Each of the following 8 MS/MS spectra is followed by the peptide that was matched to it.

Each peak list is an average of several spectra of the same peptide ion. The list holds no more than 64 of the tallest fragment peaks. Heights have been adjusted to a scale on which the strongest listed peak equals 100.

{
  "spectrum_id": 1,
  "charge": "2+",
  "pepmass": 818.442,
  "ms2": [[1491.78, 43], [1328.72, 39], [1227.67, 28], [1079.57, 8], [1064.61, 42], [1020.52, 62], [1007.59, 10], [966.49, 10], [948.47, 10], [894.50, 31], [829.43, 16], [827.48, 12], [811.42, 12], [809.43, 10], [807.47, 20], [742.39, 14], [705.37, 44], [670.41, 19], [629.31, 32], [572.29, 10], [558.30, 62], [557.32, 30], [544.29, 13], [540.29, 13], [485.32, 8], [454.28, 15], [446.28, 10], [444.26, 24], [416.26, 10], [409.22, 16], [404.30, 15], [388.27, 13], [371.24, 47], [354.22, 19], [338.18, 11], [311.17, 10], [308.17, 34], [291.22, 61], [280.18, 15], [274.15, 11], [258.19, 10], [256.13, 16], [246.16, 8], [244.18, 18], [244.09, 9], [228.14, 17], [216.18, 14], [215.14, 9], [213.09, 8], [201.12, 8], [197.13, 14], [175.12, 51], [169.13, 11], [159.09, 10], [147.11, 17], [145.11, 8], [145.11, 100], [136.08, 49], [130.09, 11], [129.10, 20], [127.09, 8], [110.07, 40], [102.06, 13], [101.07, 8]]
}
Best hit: (+144.10)-YTYGLSHLWPVR
Assignment confidence: 99%
Formula: C76[13C]3H114N19[15N]O18
Theoretical neutral mass: 1634.8691 Da
Order not shown by the fragments: P10-V11
Identified fragments: [(145.11, "whole tag"), (175.12, "y1"), (136.08, "immonium Y"), (371.24, "y3"), (1064.61, "y9"), (110.07, "immonium H"), (1328.72, "y11"), (308.17, "b1"), (629.31, "b4"), (894.50, "y7"), (557.32, "y4"), (1227.67, "y10"), (807.47, "y6"), (354.22, "y3-NH3"), (670.41, "y5"), (409.22, "b2"), (829.43, "b6"), (280.18, "a1"), (197.13, "int. PV"), (742.39, "b5"), (540.29, "b8(2+)"), (544.29, "a3"), (811.42, "b6-H2O"), (169.13, "int. PV-CO"), (338.18, "int. LSH"), (966.49, "b7"), (159.09, "immonium W"), (948.47, "b7-H2O"), (572.29, "b3"), (1007.59, "y8"), (201.12, "int. LS"), (1079.57, "b8")]

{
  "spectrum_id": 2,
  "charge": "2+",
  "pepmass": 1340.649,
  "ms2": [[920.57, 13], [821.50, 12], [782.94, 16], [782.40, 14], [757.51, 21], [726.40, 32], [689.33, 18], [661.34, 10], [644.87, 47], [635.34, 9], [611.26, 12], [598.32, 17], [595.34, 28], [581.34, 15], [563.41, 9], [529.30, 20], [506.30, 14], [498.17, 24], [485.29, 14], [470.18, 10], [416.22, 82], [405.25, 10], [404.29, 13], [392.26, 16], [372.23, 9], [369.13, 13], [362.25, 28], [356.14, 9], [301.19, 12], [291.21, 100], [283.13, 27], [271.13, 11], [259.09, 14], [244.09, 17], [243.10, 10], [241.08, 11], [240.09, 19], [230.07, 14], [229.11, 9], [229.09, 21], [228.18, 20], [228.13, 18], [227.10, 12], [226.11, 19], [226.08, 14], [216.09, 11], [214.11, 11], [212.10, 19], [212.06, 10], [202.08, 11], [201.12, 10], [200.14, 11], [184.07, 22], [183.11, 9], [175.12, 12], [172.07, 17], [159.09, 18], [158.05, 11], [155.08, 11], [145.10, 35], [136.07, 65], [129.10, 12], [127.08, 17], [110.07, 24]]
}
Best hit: (+144.10)-VGDIC(+57.02)PQLQNDWDNVFENTK(+144.10)
Assignment confidence: 90%
Formula: C111[13C]6H178N30[15N]2O38S
Theoretical neutral mass: 2679.2843 Da
Order not shown by the fragments: V1-G2, P6-V15
Identified fragments: [(291.21, "y1"), (416.22, "b3"), (145.10, "whole tag"), (529.30, "b4"), (689.33, "b5"), (159.09, "immonium W"), (392.26, "y2"), (506.30, "y3"), (782.40, "y5"), (301.19, "b2"), (661.34, "a5"), (635.34, "y4")]

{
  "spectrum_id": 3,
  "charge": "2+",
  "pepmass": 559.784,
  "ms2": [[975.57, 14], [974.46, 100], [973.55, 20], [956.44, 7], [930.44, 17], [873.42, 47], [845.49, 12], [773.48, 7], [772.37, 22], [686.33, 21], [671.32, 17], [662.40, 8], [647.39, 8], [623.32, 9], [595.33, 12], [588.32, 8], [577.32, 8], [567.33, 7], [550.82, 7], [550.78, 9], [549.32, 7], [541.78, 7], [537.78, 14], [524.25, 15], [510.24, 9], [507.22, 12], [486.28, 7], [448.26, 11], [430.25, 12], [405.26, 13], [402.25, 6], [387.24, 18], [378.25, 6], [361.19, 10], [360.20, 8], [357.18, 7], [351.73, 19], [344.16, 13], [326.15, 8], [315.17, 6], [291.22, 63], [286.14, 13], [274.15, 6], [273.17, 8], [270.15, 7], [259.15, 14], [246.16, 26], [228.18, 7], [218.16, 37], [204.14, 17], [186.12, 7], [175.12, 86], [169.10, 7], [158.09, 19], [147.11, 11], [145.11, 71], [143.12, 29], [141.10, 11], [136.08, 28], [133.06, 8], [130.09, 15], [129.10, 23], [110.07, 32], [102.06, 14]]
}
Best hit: (+144.10)-TTTFYGER
Assignment confidence: 99%
Formula: C47[13C]3H75N12[15N]O16
Theoretical neutral mass: 1117.5526 Da
Order not shown by the fragments: G6-E7
Identified fragments: [(175.12, "y1"), (145.11, "whole tag"), (873.42, "y7"), (218.16, "a1"), (136.08, "immonium Y"), (246.16, "b1"), (772.37, "y6"), (158.09, "y1-NH3"), (671.32, "y5"), (524.25, "y4"), (102.06, "immonium E"), (344.16, "y3-NH3"), (507.22, "y4-NH3"), (430.25, "b3-H2O"), (595.33, "b4"), (448.26, "b3"), (361.19, "y3"), (550.78, "p-H2O(2+)"), (577.32, "b4-H2O"), (567.33, "a4")]

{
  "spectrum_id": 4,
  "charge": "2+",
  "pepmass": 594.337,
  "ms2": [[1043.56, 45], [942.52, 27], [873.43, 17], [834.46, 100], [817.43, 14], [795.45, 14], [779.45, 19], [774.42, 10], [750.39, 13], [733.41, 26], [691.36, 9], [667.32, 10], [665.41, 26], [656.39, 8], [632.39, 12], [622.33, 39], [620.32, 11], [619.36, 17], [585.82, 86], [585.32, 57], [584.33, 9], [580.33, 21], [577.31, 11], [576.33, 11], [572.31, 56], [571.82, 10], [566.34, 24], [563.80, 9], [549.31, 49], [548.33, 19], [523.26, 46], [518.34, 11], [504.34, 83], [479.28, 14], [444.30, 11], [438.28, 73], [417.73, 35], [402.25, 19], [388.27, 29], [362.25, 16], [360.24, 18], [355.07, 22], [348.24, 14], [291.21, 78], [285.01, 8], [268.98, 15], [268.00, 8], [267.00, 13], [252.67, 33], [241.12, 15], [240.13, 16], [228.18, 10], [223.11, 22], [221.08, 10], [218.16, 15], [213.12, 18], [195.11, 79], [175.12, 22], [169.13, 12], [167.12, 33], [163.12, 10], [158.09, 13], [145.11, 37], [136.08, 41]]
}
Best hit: (+144.10)-TYNVQFK(+144.10)
Assignment confidence: 99%
Formula: C50[13C]6H86N12[15N]2O14
Theoretical neutral mass: 1186.6590 Da
Order not shown by the fragments: none
Identified fragments: [(585.82, "p-NH3(2+)"), (291.21, "y1"), (438.28, "y2"), (549.31, "y3-NH3"), (523.26, "b3"), (136.08, "immonium Y"), (622.33, "b4"), (145.11, "whole tag"), (942.52, "y6"), (665.41, "y4"), (566.34, "y3"), (548.33, "y3-H2O"), (779.45, "y5"), (218.16, "a1"), (750.39, "b5")]

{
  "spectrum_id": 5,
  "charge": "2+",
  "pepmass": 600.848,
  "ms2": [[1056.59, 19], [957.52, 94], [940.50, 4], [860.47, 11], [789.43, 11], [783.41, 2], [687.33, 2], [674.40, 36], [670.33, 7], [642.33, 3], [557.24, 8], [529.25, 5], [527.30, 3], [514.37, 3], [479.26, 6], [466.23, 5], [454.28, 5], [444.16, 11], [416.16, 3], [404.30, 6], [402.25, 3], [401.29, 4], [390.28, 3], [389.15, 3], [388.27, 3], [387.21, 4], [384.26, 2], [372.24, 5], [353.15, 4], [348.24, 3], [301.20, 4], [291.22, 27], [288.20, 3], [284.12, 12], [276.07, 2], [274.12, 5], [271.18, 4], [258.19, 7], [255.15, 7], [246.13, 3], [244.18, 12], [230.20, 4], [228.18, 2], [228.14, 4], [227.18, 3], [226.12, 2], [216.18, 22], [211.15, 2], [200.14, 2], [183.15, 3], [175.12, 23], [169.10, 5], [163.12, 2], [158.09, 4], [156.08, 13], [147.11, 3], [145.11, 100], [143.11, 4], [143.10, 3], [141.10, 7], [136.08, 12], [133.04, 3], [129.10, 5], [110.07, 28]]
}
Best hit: (+144.10)-VPADC(+57.02)ILLR
Assignment confidence: 99%
Formula: C50[13C]3H93N14[15N]O14S
Theoretical neutral mass: 1199.6818 Da
Order not shown by the fragments: none
Identified fragments: [(145.11, "whole tag"), (957.52, "y8"), (674.40, "y5"), (175.12, "y1"), (216.18, "a1"), (244.18, "b1"), (284.12, "int. PAD"), (860.47, "y7"), (789.43, "y6"), (444.16, "int. PADC(+57.02)"), (557.24, "int. PADC(+57.02)I"), (670.33, "int. PADC(+57.02)IL"), (479.26, "y8(2+)"), (158.09, "y1-NH3"), (401.29, "y3"), (940.50, "y8-NH3"), (271.18, "y2-NH3"), (387.21, "int. C(+57.02)IL"), (527.30, "b4"), (288.20, "y2"), (514.37, "y4"), (389.15, "int. DC(+57.02)I"), (133.04, "immonium C(cam)"), (687.33, "b5")]

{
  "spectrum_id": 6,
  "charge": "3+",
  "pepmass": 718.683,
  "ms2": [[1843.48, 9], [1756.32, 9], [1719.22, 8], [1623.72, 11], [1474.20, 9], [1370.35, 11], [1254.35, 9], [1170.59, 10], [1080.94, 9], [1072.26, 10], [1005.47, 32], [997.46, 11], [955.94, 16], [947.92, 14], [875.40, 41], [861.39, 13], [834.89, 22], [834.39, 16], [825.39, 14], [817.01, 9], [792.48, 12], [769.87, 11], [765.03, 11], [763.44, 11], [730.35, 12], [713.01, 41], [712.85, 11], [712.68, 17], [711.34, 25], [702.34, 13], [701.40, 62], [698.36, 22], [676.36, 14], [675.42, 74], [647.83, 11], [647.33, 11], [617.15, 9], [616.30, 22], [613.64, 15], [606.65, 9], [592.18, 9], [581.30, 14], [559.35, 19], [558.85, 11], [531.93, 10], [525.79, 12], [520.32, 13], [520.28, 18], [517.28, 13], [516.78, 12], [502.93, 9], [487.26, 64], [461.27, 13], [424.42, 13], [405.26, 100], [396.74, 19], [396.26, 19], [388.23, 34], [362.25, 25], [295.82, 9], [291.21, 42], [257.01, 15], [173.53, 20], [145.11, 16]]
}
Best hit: (+144.10)-VQDENMNEEEK(+144.10)DNK(+144.10)
Assignment confidence: 99%
Formula: C79[13C]9H144N23[15N]3O34S
Theoretical neutral mass: 2153.0272 Da
Order not shown by the fragments: Q2-D3, N7-E8
Identified fragments: [(405.26, "y2"), (487.26, "b3"), (291.21, "y1"), (713.01, "p-NH3(3+)"), (875.40, "b12(2+)"), (388.23, "y2-NH3"), (834.89, "y11(2+) isotope"), (616.30, "b4"), (396.74, "y4(2+)"), (520.28, "y3"), (712.68, "p-H2O(3+)"), (834.39, "y11(2+)"), (145.11, "whole tag"), (955.94, "y13(2+)"), (825.39, "y11-H2O(2+)"), (581.30, "y7-H2O(2+)"), (461.27, "y5(2+)"), (517.28, "int. EK(+144.10)D"), (861.39, "b6"), (792.48, "y4"), (525.79, "y6(2+)"), (730.35, "b5"), (516.78, "y6-H2O(2+)"), (647.83, "y8(2+) isotope"), (712.85, "y9(2+)"), (647.33, "y8(2+)"), (769.87, "y10(2+)")]

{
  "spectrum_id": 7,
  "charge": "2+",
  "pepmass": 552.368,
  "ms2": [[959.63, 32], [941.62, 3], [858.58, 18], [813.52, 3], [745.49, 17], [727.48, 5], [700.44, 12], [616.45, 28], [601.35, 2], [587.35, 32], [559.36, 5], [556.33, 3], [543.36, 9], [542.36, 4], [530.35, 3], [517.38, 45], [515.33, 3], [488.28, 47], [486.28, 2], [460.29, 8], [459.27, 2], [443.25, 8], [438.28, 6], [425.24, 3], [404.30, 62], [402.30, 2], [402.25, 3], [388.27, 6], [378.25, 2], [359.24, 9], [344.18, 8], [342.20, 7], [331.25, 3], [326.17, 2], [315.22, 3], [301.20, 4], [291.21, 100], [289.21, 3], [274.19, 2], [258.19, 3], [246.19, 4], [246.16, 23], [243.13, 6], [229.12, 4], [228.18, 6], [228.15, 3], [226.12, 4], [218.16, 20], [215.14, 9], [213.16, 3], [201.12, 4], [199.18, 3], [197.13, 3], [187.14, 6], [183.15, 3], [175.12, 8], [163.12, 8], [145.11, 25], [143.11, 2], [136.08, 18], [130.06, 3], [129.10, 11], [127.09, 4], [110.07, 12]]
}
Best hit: (+144.10)-TLEVLLK(+144.10)
Assignment confidence: 99%
Formula: C46[13C]6H94N10[15N]2O13
Theoretical neutral mass: 1102.7205 Da
Order not shown by the fragments: none
Identified fragments: [(291.21, "y1"), (404.30, "y2"), (488.28, "b3"), (517.38, "y3"), (587.35, "b4"), (616.45, "y4"), (145.11, "whole tag"), (246.16, "b1"), (218.16, "a1"), (858.58, "y6"), (745.49, "y5"), (700.44, "b5"), (543.36, "p-H2O(2+)"), (215.14, "int. LE-CO"), (359.24, "b2"), (460.29, "a3"), (342.20, "int. LEV"), (243.13, "int. LE"), (727.48, "y5-H2O"), (559.36, "a4"), (229.12, "int. EV"), (201.12, "int. EV-CO"), (213.16, "int. VL"), (331.25, "a2"), (813.52, "b6"), (274.19, "y1-NH3")]

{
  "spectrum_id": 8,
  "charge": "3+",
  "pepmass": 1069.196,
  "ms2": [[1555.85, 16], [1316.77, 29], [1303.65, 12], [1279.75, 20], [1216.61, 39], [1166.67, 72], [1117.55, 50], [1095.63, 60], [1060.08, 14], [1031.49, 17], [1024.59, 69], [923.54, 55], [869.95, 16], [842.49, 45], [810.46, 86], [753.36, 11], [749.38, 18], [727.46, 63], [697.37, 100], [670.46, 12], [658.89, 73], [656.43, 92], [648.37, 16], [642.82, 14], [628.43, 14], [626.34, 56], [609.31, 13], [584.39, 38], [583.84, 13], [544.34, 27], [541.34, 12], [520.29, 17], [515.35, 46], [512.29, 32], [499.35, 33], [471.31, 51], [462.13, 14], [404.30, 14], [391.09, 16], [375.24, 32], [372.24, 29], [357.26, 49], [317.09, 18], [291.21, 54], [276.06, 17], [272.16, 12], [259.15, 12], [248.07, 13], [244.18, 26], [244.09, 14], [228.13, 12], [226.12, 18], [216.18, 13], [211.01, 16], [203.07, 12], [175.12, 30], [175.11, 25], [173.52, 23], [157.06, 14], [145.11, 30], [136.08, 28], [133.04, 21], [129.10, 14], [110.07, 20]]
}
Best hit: (+144.10)-VLWLADC(+57.02)DVSDSSC(+57.02)SSLAATLLANHSLR
Assignment confidence: 99%
Formula: C133[13C]3H221N38[15N]O46S2
Theoretical neutral mass: 3204.5665 Da
Order not shown by the fragments: W3-L4, C7-D8, D11-S16, S26-L27
Identified fragments: [(697.37, "y6"), (656.43, "b4"), (810.46, "y7"), (1166.67, "y11"), (1024.59, "y9"), (727.46, "b5"), (1095.63, "y10"), (626.34, "y5"), (923.54, "y8"), (1117.55, "b8"), (357.26, "b2"), (515.35, "a3"), (842.49, "b6"), (1216.61, "b9"), (375.24, "y3"), (512.29, "y4"), (145.11, "whole tag"), (175.12, "y1"), (244.18, "b1"), (133.04, "immonium C(cam)"), (110.07, "immonium H"), (1279.75, "y12"), (276.06, "int. DC(+57.02)"), (391.09, "int. DC(+57.02)D"), (628.43, "a4"), (462.13, "int. ADC(+57.02)D"), (609.31, "y5-NH3"), (216.18, "a1"), (583.84, "y11(2+)"), (248.07, "int. SC(+57.02)"), (272.16, "int. SLA"), (203.07, "int. SD"), (1303.65, "b10")]

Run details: The sample was prepared from Plasmodium falciparum. Fragmentation | HCD.